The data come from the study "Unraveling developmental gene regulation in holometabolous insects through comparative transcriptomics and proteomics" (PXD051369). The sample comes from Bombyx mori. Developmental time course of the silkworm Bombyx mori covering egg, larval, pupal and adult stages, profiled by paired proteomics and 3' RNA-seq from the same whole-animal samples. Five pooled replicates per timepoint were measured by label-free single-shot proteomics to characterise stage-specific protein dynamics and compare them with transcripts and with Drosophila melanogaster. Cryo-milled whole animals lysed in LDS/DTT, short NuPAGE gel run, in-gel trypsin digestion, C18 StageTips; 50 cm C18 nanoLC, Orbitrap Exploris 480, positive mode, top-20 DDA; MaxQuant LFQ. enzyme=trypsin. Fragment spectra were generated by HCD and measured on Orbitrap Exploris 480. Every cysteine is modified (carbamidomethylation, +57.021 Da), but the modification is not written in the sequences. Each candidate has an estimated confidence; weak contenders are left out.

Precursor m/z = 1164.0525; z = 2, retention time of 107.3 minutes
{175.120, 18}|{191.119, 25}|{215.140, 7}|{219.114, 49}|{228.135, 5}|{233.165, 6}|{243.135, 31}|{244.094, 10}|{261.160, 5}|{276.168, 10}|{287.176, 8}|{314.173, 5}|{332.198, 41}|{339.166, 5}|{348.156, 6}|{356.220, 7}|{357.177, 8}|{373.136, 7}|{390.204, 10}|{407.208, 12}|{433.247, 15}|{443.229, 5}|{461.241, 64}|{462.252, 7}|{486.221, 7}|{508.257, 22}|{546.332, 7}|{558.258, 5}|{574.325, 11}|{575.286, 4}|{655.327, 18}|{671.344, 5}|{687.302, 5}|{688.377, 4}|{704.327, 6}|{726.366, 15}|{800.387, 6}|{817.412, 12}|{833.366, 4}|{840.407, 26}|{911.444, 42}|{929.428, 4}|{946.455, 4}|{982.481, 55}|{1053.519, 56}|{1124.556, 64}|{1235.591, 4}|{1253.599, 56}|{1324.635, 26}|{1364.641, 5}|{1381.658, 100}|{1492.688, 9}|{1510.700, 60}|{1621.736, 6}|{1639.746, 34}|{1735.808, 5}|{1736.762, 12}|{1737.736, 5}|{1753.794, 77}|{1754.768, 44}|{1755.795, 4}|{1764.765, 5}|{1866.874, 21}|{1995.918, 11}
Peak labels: 175.120 y1 | 276.168 y2 | 407.208 y3 | 508.257 y4 | 655.327 y5 | 726.366 y6 | 840.407 y7 | 911.444 y8 | 982.481 y9 | 1053.519 y10 | 1124.556 y11 | 1253.599 y12 | 1324.635 y13 | 1381.658 y14 | 1510.700 y15 | 1639.746 y16 | 1753.794 y17 | 1866.874 y18 | 1995.918 y19 | 219.114 b2 | 332.198 b3 | 461.241 b4 | 574.325 b5 | 817.412 b7 | 946.455 b8 | 1235.591 y12-H2O | 1364.641 y14-NH3 | 1492.688 y15-H2O | 1621.736 y16-H2O | 1736.762 y17-NH3 | 443.229 b4-H2O | 671.344 b6-NH3 | 800.387 b7-NH3 | 929.428 b8-NH3 | 191.119 a2 | 433.247 a4 | 546.332 a5 | 215.140 internal IE-CO | 228.135 internal IN | 233.165 internal FI-CO | 243.135 internal IE | 244.094 internal NE | 261.160 internal FI | 339.166 internal EIN-H2O | 356.220 internal IEI | 357.177 internal EIN | 373.136 internal NEE | 390.204 internal FIE | 486.221 internal EINE
Potential peptides:
1) AFIEINEEGAEAAAANAFTMTR - very high
Precursor mass error: +0.2 ppm
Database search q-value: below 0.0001